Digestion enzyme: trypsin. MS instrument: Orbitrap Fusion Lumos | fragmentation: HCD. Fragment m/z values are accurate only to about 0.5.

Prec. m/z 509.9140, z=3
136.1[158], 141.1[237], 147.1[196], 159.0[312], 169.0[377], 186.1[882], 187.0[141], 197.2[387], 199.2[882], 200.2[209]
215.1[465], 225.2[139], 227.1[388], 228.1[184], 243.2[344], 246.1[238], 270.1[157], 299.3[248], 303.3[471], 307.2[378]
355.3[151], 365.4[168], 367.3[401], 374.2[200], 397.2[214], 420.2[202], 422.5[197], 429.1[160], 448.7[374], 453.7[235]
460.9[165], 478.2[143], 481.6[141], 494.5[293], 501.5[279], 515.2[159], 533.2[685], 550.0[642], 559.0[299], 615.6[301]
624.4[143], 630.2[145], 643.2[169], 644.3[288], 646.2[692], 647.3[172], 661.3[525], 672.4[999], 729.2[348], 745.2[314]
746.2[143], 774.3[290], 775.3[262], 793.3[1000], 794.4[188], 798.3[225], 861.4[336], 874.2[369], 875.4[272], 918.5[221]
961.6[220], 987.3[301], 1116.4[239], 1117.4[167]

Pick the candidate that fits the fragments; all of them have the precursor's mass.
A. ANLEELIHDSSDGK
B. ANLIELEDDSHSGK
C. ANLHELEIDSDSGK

B: ANLIELEDDSHSGK.

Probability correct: 99%
Peak annotations: 147.1 -> y1, 515.2 -> y5, 630.2 -> y6, 745.2 -> y7, 874.2 -> y8, 987.3 -> y9, 494.5 -> y9(2+), 1116.4 -> y10, 559.0 -> y10(2+), 615.6 -> y11(2+), 729.2 -> y13(2+), 299.3 -> b3, 186.1 -> b2 or y2-H2O, 746.2 -> y7+i, 1117.4 -> y10+i